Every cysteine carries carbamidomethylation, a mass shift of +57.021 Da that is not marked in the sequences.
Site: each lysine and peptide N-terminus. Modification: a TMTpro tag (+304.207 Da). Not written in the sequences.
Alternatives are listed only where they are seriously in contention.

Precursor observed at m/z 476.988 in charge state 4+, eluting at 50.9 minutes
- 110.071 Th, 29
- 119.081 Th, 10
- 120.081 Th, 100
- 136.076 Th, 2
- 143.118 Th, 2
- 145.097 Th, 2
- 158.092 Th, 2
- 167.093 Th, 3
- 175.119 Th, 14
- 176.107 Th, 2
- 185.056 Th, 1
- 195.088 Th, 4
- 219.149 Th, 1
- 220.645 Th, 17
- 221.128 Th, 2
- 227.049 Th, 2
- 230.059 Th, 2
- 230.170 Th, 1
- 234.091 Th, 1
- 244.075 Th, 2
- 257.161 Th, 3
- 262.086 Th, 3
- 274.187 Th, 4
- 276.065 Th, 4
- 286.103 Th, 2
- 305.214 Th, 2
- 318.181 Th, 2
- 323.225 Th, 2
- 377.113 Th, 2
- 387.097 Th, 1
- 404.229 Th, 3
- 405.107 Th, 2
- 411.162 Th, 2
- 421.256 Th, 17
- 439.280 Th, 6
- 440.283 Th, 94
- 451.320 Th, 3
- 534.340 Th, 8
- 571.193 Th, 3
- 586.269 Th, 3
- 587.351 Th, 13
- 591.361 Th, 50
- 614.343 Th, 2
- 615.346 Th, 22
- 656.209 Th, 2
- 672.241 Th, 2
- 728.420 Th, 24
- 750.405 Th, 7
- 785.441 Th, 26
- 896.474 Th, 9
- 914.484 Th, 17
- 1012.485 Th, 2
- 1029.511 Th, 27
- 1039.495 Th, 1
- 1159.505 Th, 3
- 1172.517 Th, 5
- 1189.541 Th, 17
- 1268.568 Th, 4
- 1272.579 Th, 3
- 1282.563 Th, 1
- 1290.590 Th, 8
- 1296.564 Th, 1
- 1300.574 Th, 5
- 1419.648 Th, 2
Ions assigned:
* 110.071 = imm(H)
* 120.081 = imm(F)
* 136.076 = imm(Y)
* 158.092 = y1-NH3+
* 167.093 = internal GH-CO
* 175.119 = y1+
* 195.088 = internal GH
* 234.091 = internal TC-CO
* 244.075 = internal TC-H2O
* 257.161 = y2-NH3+
* 262.086 = internal TC
* 274.187 = y2+
* 276.065 = internal CD
* 305.214 = whole tag
* 318.181 = internal GIF
* 377.113 = internal TCD
* 387.097 = internal CDE-H2O
* 404.229 = y3-NH3+
* 405.107 = internal CDE
* 421.256 = y3+
* 440.283 = a1+
* 534.340 = y4+
* 586.269 = y10-H2O++
* 587.351 = a2+
* 591.361 = y5+
* 615.346 = b2+
* 728.420 = y6+
* 785.441 = y7+
* 896.474 = y8-H2O+
* 914.484 = y8+
* 1012.485 = y9-NH3+
* 1029.511 = y9+
* 1159.505 = b7-H2O+
* 1172.517 = y10-NH3+
* 1189.541 = y10+
* 1272.579 = y11-H2O+
* 1290.590 = y11+
* 1296.564 = b8-H2O+
* 1419.648 = y12-H2O+
First choice: YFTCDEGHGIFVR (99%)
Mods: only the fixed ones; Molecular formula: C80[13C]7H126N20[15N]2O24S; Monoisotopic mass: 1903.9212 Da; Matched intensity: 86%; Backbone bonds with an ion: 11 of 12; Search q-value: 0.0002; Observed mass: 1903.923 Da

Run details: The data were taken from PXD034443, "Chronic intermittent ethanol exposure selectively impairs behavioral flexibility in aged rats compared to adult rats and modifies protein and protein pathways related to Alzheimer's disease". The sample comes from Rattus norvegicus. The sample: material: hippocampus; time: young adult (8 weeks old at start); tmt mix: ethanol gavage and water gavage rats; fraction: 6. Digest: trypsin. What were the spectra measured on? Q Exactive HF.